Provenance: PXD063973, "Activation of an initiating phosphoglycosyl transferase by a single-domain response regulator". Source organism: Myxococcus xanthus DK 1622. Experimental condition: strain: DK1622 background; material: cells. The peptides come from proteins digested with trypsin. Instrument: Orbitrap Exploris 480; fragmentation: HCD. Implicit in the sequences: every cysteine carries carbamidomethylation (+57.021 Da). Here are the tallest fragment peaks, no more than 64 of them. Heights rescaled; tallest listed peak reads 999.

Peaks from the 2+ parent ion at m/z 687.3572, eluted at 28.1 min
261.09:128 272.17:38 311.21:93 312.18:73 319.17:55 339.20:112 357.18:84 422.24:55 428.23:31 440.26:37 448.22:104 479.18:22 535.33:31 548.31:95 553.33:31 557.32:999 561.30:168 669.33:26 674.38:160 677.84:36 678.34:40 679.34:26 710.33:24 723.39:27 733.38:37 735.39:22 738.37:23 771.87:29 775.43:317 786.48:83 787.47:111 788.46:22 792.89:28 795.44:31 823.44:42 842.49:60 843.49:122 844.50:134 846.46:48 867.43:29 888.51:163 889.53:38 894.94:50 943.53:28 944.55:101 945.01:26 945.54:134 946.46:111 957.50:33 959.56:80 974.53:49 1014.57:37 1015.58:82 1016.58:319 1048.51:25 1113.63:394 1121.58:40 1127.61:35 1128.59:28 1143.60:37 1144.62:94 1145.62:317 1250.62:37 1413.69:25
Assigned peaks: 319.17: y(3) | 448.22: y(4) | 561.30: y(5) | 674.38: y(6) | 775.43: y(7) | 888.51: y(8) | 959.56: y(9) | 1016.58: y(10) | 1113.63: y(11) | 557.32: y(11)^2 | 261.09: b(2) | 548.31: y(11)-H2O^2 | 339.20: int(PGAL) | 553.33: int(PGALTL)
ID: MEPGALTLIESGR [near certain, 99%]
Mods: none
Elemental formula: C58H100N16O20S
Cleavages seen: 9 of 12
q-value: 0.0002
Protein: ATP synthase epsilon chain (atpC, Q1CX38)
Measured neutral mass: 1372.700 Da
Termini: one end was not made by the enzyme
Order taken from the database: M1-E2, S11-R13